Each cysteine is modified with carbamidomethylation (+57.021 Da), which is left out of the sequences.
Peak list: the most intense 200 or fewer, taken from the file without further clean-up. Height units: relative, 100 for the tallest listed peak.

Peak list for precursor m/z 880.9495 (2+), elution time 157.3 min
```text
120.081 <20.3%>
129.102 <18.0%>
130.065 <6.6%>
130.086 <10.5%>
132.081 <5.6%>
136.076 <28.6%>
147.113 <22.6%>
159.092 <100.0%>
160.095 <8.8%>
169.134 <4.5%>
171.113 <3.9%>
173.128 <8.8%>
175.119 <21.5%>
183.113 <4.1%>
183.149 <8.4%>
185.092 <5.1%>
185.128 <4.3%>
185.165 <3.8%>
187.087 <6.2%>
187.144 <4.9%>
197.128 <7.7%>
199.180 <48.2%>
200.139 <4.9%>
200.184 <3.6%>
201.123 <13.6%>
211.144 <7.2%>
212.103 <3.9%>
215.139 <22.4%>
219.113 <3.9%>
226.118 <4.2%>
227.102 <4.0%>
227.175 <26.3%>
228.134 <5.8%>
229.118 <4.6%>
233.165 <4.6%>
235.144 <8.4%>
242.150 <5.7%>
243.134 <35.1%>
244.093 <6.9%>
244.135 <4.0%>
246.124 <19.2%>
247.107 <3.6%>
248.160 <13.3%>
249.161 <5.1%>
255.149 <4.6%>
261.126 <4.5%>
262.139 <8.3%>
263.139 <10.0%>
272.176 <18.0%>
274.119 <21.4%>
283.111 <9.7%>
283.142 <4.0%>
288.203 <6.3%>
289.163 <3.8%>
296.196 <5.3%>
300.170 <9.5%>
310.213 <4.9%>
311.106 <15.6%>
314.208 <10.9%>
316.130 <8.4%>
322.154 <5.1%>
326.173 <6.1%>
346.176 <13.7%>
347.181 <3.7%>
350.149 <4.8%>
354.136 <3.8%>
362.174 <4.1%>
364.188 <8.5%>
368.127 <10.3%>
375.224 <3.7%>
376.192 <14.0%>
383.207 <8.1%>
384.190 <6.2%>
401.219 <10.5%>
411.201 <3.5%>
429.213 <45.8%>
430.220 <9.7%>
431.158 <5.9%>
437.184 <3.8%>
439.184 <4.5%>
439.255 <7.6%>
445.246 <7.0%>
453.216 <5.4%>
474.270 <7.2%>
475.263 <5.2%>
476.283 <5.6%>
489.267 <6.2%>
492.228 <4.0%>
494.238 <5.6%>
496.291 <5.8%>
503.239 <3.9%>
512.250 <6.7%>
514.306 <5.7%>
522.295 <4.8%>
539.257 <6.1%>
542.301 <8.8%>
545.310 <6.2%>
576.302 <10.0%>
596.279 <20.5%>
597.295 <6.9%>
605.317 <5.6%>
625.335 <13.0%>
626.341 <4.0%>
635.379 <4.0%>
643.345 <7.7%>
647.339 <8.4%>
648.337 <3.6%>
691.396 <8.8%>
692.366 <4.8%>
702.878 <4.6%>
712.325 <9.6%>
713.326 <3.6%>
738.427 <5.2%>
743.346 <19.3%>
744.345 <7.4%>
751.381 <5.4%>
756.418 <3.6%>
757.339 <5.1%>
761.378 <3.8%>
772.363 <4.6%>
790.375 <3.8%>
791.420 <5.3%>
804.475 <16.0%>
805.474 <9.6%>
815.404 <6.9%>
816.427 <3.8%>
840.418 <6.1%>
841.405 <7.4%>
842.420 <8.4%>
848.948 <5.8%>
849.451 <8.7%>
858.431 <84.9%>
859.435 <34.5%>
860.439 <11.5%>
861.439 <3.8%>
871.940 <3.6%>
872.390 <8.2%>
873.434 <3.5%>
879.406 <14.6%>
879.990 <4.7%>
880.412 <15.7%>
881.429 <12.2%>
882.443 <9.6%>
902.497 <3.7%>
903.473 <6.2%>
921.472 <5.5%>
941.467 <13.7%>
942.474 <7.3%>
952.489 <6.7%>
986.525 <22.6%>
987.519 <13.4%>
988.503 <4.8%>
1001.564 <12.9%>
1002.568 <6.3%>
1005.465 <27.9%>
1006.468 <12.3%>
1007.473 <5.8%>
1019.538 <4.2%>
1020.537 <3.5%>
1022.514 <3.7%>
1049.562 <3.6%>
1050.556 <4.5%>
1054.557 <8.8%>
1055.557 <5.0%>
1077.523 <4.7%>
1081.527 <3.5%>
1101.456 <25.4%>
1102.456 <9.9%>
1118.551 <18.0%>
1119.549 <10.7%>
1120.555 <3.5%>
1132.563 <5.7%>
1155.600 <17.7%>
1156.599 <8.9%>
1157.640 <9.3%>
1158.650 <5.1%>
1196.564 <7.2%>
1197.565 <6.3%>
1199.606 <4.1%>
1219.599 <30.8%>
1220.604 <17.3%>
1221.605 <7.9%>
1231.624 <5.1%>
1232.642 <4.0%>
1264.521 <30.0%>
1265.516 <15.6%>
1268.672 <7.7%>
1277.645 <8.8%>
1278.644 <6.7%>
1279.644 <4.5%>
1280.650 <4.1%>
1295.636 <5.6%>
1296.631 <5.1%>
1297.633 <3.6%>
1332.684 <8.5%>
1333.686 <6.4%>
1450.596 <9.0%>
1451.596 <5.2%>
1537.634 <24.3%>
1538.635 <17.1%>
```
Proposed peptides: {"LEWLTLM(+15.99)PNASNLDK": "99%"}
Mods: oxidation on M7
Formula: C78H125N19O25S
Mass error: +1.7 ppm
Share of listed intensity explained: 39%
Backbone bonds with an ion: 13 of 14
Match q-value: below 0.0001
Protein match: Extended synaptotagmin-2 (ESYT2, A0FGR8)
Neutral mass: 1759.884 Da
Fragment annotation: y(1) 147.11 | y(2) 262.14 | y(3) 375.22 | y(4) 489.27 | y(5) 576.30 | y(6) 647.34 | y(7) 761.38 | y(8) 858.43 | y(9) 1005.47 | y(9)++ 503.24 | y(10) 1118.55 | y(11) 1219.60 | y(12) 1332.68 | b(2) 243.13 | b(3) 429.21 | b(4) 542.30 | b(5) 643.35 | b(7) 903.47 | y(1)-H2O 129.10 | y(1)-NH3 130.09 | y(8)-H2O 840.42 | y(8)-NH3 841.41 | y(9)-CH4SO 941.47 | y(10)-CH4SO 1054.56 | y(11)-CH4SO 1155.60 | y(14)-H2O++ 815.40 | b(3)-H2O 411.20 | b(5)-H2O 625.34 | b(9)-CH4SO 1050.56 | a(2) 215.14 | a(3) 401.22 | a(4) 514.31 | p-CH4SO++ 848.95 | p-H2O++ 871.94 | PNA internal 283.14 | TLM(+15.99) internal 362.17 | PNASNL internal 597.30 | immonium W 159.09 | immonium W isotope 160.10 | b(2) isotope 244.14 | b(3) isotope 430.22 | b(5)-H2O isotope 626.34 | y(6) isotope 648.34 | p-CH4SO++ isotope 849.45 | y(8) isotope 859.44 | y(8) 2nd isotope 860.44 | y(8) 3rd isotope 861.44 | y(9)-CH4SO isotope 942.47 | y(9) isotope 1006.47 | y(9) 2nd isotope 1007.47 | y(10)-CH4SO isotope 1055.56 | y(10) isotope 1119.55 | y(10) 2nd isotope 1120.56 | y(11)-CH4SO isotope 1156.60 | y(11) isotope 1220.60 | y(11) 2nd isotope 1221.61 | y(12) isotope 1333.69

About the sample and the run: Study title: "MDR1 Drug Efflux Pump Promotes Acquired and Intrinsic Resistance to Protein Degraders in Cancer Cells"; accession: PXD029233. Species sampled: Homo sapiens. Sample conditions: strain: SUM159; material: cancer cells; resistance: MZ1-resistant; extract: total proteome. The digesting enzyme was trypsin. Method used for fragmentation: HCD.